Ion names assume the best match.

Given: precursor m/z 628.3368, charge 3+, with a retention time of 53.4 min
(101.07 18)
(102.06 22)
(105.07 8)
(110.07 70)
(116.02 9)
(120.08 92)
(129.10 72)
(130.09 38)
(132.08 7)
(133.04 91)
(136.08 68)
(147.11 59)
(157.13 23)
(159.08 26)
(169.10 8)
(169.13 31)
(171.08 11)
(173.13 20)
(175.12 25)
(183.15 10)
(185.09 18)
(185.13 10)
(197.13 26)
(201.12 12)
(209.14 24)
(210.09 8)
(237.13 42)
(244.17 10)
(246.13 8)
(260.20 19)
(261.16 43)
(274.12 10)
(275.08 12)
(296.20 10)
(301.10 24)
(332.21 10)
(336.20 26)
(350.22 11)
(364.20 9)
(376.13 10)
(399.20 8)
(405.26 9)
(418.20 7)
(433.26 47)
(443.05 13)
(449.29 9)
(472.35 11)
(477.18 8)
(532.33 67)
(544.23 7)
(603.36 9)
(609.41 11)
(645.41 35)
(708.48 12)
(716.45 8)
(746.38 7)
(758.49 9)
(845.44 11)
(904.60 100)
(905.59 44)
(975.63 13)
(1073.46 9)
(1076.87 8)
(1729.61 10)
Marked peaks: y1 (147.11); y2 (260.20); y4 (472.35); y5 (609.41); y6 (708.48); y8 (904.60); y9 (975.63); b2 (159.08); y1-H2O (129.10); y1-NH3 (130.09); b3-H2O (301.10); internal PVV (296.20); internal VVH (336.20); internal HVI (350.22); internal TNC(cam) (376.13); internal PVVH (433.26); internal VHVI (449.29); internal C(cam)TTN (477.18); internal PVVHV (532.33); internal PVVHVI (645.41); imm(H) (110.07); imm(C(cam)) (133.04)
Rank 1: ASC(cam)TTNC(cam)LAPVVHVILK
ID confidence: fair, 75%
Not ruled out: ASC(cam)TTNC(cam)LAPVVHVLLK, speculative, 25%
The sequence fits with Ile and with Leu.
Observed mass: 1881.989 Da

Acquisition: The sample: material: cell pellet. Protease: trypsin. MS/MS acquired on Q Exactive.